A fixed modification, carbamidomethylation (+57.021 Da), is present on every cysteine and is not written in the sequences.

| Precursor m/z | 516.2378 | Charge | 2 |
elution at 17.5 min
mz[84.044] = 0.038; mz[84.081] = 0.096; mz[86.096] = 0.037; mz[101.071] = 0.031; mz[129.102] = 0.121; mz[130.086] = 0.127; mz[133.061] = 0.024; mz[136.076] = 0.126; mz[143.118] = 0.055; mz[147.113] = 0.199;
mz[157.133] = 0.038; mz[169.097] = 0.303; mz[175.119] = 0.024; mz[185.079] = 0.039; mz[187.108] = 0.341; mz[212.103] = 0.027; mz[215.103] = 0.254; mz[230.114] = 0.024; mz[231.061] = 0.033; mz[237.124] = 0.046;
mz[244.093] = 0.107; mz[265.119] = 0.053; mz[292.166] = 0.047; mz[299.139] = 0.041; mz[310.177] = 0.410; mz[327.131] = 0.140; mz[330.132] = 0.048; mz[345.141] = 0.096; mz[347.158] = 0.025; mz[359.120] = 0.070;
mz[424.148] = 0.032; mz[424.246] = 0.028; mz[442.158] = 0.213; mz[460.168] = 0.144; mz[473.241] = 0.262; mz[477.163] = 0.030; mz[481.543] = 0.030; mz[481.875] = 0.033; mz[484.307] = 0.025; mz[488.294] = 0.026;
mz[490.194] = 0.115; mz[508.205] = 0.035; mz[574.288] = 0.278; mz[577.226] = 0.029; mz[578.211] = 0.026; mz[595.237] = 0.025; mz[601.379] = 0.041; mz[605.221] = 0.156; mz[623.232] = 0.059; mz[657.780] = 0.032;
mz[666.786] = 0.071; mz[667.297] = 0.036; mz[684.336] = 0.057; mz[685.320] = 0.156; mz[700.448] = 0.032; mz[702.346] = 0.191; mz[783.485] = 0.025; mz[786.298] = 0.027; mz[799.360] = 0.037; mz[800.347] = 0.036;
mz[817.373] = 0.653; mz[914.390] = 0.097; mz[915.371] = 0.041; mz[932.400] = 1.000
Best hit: VDDQTYYK, 99%
PTMs: none
Theoretical neutral mass: 1030.4607 Da
Share of listed intensity explained: 76%
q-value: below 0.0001
Source protein: PsbP domain-containing protein 6 (KIW84_032724, A0A9D4XYQ7)
Location: 204-211
Neutral mass: 1030.461 Da
Peak identities:
mz[84.044] = 0.038 "Q-NH3 immonium"; mz[84.081] = 0.096 "K-NH3 immonium"; mz[86.096] = 0.037 "?"; mz[101.071] = 0.031 "Q immonium"; mz[129.102] = 0.121 "y1-H2O"; mz[130.086] = 0.127 "y1-NH3"; mz[133.061] = 0.024 "?"; mz[136.076] = 0.126 "Y immonium"; mz[143.118] = 0.055 "?"; mz[147.113] = 0.199 "y1";
mz[157.133] = 0.038 "?"; mz[169.097] = 0.303 "?"; mz[175.119] = 0.024 "?"; mz[185.079] = 0.039 "?"; mz[187.108] = 0.341 "a2"; mz[212.103] = 0.027 "int. QT-H2O"; mz[215.103] = 0.254 "b2"; mz[230.114] = 0.024 "int. QT"; mz[231.061] = 0.033 "int. DD"; mz[237.124] = 0.046 "int. TY-CO";
mz[244.093] = 0.107 "int. DQ"; mz[265.119] = 0.053 "int. TY"; mz[292.166] = 0.047 "y2-H2O"; mz[299.139] = 0.041 "?"; mz[310.177] = 0.410 "y2"; mz[327.131] = 0.140 "int. DQT-H2O"; mz[330.132] = 0.048 "b3"; mz[345.141] = 0.096 "int. DQT"; mz[347.158] = 0.025 "?"; mz[359.120] = 0.070 "int. DDQ";
mz[424.148] = 0.032 "?"; mz[424.246] = 0.028 "?"; mz[442.158] = 0.213 "?"; mz[460.168] = 0.144 "int. DDQT"; mz[473.241] = 0.262 "y3"; mz[477.163] = 0.030 "?"; mz[481.543] = 0.030 "?"; mz[481.875] = 0.033 "?"; mz[484.307] = 0.025 "?"; mz[488.294] = 0.026 "?";
mz[490.194] = 0.115 "?"; mz[508.205] = 0.035 "int. DQTY"; mz[574.288] = 0.278 "y4"; mz[577.226] = 0.029 "?"; mz[578.211] = 0.026 "?"; mz[595.237] = 0.025 "?"; mz[601.379] = 0.041 "?"; mz[605.221] = 0.156 "?"; mz[623.232] = 0.059 "?"; mz[657.780] = 0.032 "?";
mz[666.786] = 0.071 "?"; mz[667.297] = 0.036 "?"; mz[684.336] = 0.057 "y5-H2O"; mz[685.320] = 0.156 "y5-NH3"; mz[700.448] = 0.032 "?"; mz[702.346] = 0.191 "y5"; mz[783.485] = 0.025 "?"; mz[786.298] = 0.027 "?"; mz[799.360] = 0.037 "y6-H2O"; mz[800.347] = 0.036 "y6-NH3";
mz[817.373] = 0.653 "y6"; mz[914.390] = 0.097 "y7-H2O"; mz[915.371] = 0.041 "y7-NH3"; mz[932.400] = 1.000 "y7"

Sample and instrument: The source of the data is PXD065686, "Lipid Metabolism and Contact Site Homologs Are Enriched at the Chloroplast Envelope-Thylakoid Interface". Organism: Lathyrus oleraceus. Experimental condition: material: chloroplast membrane fraction; extract: sucrose gradient membrane fraction, in-gel tryptic digest. Digestion of the proteins employed trypsin. Measured on Orbitrap Eclipse.